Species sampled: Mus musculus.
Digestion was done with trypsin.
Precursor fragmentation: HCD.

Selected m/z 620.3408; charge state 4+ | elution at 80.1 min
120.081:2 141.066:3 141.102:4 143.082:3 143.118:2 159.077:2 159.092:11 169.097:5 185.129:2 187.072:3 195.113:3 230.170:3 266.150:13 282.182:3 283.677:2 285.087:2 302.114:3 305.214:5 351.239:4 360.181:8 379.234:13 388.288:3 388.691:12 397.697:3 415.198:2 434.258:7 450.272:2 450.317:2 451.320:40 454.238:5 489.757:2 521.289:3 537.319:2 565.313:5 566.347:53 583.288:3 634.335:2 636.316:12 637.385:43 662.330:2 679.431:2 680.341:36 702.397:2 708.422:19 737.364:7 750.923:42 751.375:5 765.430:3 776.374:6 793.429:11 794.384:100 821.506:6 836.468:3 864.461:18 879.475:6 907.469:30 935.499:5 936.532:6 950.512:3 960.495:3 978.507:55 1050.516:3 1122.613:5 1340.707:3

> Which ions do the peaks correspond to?
int TG-H2O: 141.066
int AP-CO: 141.102
int AA: 143.082
int TG: 159.077
imm. W: 159.092
int AP: 169.097
int LA: 185.129
int AD: 187.072
int PP: 195.113
int APP: 266.150
int LAP: 282.182
y2++: 283.677
int WD: 302.114
tag ion: 305.214
int LAPP: 379.234
int LWD: 415.198
b1: 434.258
y1: 451.320
b2: 521.289
int PPALW: 565.313
y2: 566.347
int PALWD: 583.288
b3: 636.316
y3: 637.385
int PPALWD: 680.341
y10++: 702.397
y4: 708.422
b4: 737.364
y11++: 750.923
b5-H2O: 776.374
b5: 794.384
y5: 821.506
a6: 879.475
b6: 907.469
y6: 936.532
a7: 950.512
b7-H2O: 960.495
b7: 978.507
y7: 1122.613

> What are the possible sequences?
[TMTpro]-ESDTGLAPPALWDLAADK[TMTpro]
Match confidence: 99%